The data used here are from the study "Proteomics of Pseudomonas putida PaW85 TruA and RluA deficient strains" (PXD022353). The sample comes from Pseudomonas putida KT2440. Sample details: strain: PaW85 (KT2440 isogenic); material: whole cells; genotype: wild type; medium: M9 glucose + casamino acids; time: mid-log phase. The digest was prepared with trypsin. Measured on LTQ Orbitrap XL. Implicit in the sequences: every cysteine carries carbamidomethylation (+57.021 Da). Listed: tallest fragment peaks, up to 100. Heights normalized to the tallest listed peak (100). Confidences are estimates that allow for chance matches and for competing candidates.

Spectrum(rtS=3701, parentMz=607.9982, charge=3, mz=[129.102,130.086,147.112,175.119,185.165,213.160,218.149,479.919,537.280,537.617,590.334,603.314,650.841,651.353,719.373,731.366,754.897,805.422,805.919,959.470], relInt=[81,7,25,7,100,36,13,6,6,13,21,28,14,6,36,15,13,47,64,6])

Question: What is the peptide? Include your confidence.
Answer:
* LVTAHAAAKDIQAENAAK - high

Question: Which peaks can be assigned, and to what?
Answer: y1-H2O at 129.102, y1-NH3 at 130.086, y1 at 147.112, a2 at 185.165, b2 at 213.160, y2 at 218.149, y16+++ at 537.280, y6 at 603.314, y13++ at 650.841, y14++ at 719.373, y7 at 731.366, y15++ at 754.897, y16++ at 805.422, y16++ 13C at 805.919, y9 at 959.470